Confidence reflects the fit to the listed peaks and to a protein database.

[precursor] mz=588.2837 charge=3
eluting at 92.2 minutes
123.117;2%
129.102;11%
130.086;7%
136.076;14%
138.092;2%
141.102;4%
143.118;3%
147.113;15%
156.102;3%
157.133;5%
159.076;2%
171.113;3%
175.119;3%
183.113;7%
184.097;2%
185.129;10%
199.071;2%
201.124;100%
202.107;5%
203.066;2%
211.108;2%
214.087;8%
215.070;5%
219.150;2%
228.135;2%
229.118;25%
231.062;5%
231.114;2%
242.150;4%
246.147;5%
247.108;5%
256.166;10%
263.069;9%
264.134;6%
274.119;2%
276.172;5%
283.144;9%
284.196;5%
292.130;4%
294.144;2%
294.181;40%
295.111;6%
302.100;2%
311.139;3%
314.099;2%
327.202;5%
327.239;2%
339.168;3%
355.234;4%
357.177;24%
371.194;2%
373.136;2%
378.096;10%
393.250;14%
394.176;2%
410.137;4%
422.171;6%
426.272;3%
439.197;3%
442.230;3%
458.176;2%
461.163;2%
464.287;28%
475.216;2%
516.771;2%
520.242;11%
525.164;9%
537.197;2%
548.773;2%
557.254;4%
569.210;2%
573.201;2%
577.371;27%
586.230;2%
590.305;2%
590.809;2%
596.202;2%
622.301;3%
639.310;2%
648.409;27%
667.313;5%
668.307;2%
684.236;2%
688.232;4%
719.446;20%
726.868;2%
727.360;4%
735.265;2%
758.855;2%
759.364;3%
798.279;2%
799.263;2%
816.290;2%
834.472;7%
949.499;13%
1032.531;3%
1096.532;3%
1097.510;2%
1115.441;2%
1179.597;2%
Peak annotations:
147.113: y1
294.181: y2
393.250: y3
464.287: y4
577.371: y5
648.409: y6
719.446: y7
834.472: y8
949.499: y9
1096.532: y10
548.773: y10++
622.301: y11++
229.118: b2
357.177: b3
520.242: b4
667.313: b5
1115.441: b9
129.102: y1-H2O
130.086: y1-NH3
276.172: y2-H2O
1032.531: y10-CH4SO
516.771: y10-CH4SO++
590.305: y11-CH4SO++
758.855: y13-H2O++
211.108: b2-H2O
339.168: b3-H2O
201.124: a2
639.310: a5
143.118: AV-CO internal
157.133: AL-CO internal
171.113: AV internal
185.129: AL internal
203.066: DD-CO internal
231.062: DD internal
242.150: LQ internal
256.166: AAL internal
263.069: M(ox)D internal
264.134: QY-CO internal
283.144: YF-CO internal
284.196: LAV internal
292.130: QY internal
295.111: FM(ox) internal
302.100: DDA internal
311.139: YF internal
327.202: AALA internal
355.234: ALAV internal
371.194: DAAL internal
373.136: DDAA internal
378.096: M(ox)DD internal
410.137: FM(ox)D internal
439.197: QYF internal
458.176: YFM(ox) internal
525.164: FM(ox)DD internal
573.201: YFM(ox)D internal
586.230: QYFM(ox) internal
136.076: Imm-Y
590.809: y11-CH4SO++ isotope
759.364: y13-H2O++ isotope
Plausible peptides:
#1 DLQYFM(ox)DDAALAVFK	99%
Molecular formula: C81H119N17O25S | Calculated monoisotopic mass: 1761.8284 Da | Backbone bonds with an ion: 13 of 14 | Residues the ladder does not order: D1-L2

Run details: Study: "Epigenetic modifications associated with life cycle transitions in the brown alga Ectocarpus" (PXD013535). Sample species: Ectocarpus siliculosus. Sample conditions: strain: Ec32; material: histones from isolated nuclei; extract: acid-extracted histones, SDS-PAGE gel band, protease digest. Proteins were subjected to digestion with trypsin. Mass spectrometer Q Exactive HF-X, fragmentation HCD.